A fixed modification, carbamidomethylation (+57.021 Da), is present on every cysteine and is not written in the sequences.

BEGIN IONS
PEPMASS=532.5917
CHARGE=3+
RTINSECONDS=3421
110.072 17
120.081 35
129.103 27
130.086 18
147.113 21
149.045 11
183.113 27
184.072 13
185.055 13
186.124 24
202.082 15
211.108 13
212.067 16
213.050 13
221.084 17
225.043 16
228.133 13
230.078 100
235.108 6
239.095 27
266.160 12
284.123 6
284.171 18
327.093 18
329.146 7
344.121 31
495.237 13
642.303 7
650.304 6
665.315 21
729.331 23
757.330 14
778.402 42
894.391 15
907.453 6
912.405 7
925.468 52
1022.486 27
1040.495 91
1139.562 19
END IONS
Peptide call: INDNVDFLD(-h2o)HFHK
Conf.: 0.85
Lower-ranked matches: n/a
Mods: dehydration on D9 | Elemental formula: C73H102N20O21 | Precursor error: +0.3 ppm | Matched intensity: 68% | Bond coverage: 8 of 12 | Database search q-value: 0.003 | Protein: YmaF family (CD630_36200, Q181M3) | Residues: 64-76 | Organism: Clostridioides difficile | Order not fixed by the main ion series: I1-N2, D3-N4, D9-F11
Matched peaks: y1 = 147.113, y2 = 284.171, y5 = 665.315, y6 = 778.402, y7 = 925.468, y8 = 1040.495, y9 = 1139.562, b2 = 228.133, y1-H2O = 129.103, y1-NH3 = 130.086, y2-H2O = 266.160, y7-H2O = 907.453, y8-H2O = 1022.486, b2-NH3 = 211.108, int. ND-CO = 202.082, int. ND = 230.078, int. DNV = 329.146, int. NDN = 344.121, int. FLD(-h2o)H = 495.237, H immonium = 110.072, F immonium = 120.081

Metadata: The sample originates from Clostridioides difficile 630. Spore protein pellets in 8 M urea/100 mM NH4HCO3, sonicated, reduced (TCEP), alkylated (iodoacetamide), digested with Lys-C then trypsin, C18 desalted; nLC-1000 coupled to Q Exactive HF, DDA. Conditions of this sample: strain: 630; material: spores; extract: total spore proteins, urea 8 M. Proteolytic enzyme: trypsin. Fragmentation by HCD; spectra measured on Q Exactive HF.